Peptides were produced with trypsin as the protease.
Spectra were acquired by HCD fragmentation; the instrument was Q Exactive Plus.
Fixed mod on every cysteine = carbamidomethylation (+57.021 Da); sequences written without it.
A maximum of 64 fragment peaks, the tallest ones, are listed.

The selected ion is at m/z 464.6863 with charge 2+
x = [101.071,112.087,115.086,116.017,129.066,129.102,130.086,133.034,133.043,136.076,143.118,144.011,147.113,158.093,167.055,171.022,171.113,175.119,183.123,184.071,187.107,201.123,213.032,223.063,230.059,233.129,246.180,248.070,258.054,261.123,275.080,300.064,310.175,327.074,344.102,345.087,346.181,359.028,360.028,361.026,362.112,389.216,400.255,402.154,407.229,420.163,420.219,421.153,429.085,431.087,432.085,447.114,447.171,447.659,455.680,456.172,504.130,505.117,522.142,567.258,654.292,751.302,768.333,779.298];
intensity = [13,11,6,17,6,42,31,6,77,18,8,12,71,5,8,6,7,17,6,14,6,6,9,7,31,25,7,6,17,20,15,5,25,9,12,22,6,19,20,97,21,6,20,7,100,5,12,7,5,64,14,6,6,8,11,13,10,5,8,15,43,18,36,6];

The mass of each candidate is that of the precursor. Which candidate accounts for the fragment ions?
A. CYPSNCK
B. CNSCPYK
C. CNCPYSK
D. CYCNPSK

B: CNSCPYK. Matched b and y ion counts: 3 for A, 9 for B, 4 for C and 2 for D.

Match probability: 99%
Annotation:
mz,ion
147.113,y1
310.175,y2
407.229,y3
567.258,y4
654.292,y5
768.333,y6
275.080,b2
362.112,b3
522.142,b4
129.102,y1-H2O
130.086,y1-NH3
389.216,y3-H2O
751.302,y6-NH3
258.054,b2-NH3
344.102,b3-H2O
345.087,b3-NH3
504.130,b4-H2O
505.117,b4-NH3
133.043,a1
455.680,parent-H2O²⁺
456.172,parent-NH3²⁺
230.059,int SC-H2O
233.129,int PY-CO
248.070,int SC
261.123,int PY
421.153,int CPY
136.076,imm Y